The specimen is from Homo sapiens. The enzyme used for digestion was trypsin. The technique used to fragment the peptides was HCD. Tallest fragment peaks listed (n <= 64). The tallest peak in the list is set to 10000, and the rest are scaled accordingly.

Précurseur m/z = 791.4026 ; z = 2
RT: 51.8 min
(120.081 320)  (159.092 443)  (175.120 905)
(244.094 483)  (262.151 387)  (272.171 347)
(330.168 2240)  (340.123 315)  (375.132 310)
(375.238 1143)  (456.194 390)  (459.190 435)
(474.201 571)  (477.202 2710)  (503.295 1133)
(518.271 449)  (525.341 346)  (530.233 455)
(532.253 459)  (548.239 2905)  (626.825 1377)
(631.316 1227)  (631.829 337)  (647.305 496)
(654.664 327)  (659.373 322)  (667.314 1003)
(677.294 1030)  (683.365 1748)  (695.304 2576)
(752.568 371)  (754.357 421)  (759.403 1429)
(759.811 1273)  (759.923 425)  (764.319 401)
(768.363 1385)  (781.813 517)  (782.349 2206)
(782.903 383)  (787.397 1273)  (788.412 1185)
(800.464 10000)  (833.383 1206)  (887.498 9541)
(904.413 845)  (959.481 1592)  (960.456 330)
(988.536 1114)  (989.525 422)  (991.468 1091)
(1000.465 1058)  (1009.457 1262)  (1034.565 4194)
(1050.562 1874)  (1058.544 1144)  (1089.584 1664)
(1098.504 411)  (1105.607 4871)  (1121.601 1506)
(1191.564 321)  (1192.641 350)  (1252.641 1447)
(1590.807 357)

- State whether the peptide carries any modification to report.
  Yes. To report: oxidation on M4.

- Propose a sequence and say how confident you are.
  TDLM[Oxidation]AFSPSLQLSR, probability 99%

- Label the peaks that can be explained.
  - 120.081: imm F
- 175.120: y1
- 262.151: y2
- 330.168: b3
- 375.238: y3
- 459.190: b4-H2O
- 477.202: b4
- 503.295: y4
- 530.233: b5-H2O
- 548.239: b5
- 626.825: y11++
- 667.314: a6
- 677.294: b6-H2O
- 683.365: y12++
- 695.304: b6
- 759.403: parent-CH4SO++
- 782.349: b7
- 800.464: y7
- 887.498: y8
- 1034.565: y9
- 1105.607: y10
- 1252.641: y11

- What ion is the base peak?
  The peak at m/z 800.464 is the ion y7, which here means the last 7 residues (PSLQLSR), charge 1+.

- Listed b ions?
  b3, b4, b5, b6 and b7.

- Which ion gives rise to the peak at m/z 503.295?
  mz=503.295; ion=y4; description=the last 4 residues (QLSR), charge 1+

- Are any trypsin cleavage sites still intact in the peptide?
  Count: 0.